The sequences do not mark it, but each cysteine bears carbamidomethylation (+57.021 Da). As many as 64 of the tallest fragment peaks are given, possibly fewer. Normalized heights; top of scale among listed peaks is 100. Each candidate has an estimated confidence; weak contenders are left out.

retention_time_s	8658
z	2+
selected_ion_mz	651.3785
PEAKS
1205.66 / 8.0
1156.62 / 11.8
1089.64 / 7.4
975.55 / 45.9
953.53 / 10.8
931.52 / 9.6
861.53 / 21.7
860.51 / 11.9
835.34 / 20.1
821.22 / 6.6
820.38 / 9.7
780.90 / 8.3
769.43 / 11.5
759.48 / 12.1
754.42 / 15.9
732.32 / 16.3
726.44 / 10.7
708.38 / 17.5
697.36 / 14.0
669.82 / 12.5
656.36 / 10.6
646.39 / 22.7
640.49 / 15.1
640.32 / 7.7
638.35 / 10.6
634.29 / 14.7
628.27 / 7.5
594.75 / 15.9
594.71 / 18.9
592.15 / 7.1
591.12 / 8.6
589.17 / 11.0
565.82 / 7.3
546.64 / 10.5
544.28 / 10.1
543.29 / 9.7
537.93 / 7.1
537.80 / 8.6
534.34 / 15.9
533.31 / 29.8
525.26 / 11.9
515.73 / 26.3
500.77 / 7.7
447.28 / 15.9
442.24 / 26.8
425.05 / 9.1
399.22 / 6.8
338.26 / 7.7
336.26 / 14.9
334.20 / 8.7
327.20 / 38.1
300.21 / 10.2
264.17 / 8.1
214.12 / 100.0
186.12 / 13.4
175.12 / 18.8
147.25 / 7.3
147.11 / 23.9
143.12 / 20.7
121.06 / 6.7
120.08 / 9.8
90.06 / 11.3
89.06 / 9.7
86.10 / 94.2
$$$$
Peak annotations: {"imm. L/I": 86.10, "y1": 147.11, "a2": 186.12, "b2": 214.12, "b3": 327.20, "b4": 442.24, "b5-H2O": 525.26, "y4": 533.31, "b5": 543.29, "b6-H2O": 638.35, "y5": 646.39, "b6": 656.36, "y6": 759.48, "y7": 860.51, "y8": 975.55}
Sequence: [Carbamyl]-GLLDTILSLWK - 90%
Protein match: Helix-hairpin-helix domain-containing protein (HFX_0671, I3R2D4) | Location: 2-12 | Species: Haloferax mediterranei | Neutral mass: 1300.742 Da | Stretches of unproven order: G1-L2, S8-W10

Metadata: The sample is from Haloferax mediterranei ATCC 33500. Experimental condition: strain: R-4 (ATCC 33500); material: membrane fraction (detergent micelles); genotype: wild type; treatment: anaerobic with 50 mM nitrate (denitrifying); time: 6 days anaerobic incubation; medium: 20% salt water with 0.5% yeast extract; extract: Triton X-100 solubilised membrane proteins; method: reversed-phase peptide LC, positive ESI QTOF, Auto MS/MS. Protein cleavage by trypsin. Peptide fragmentation: CID.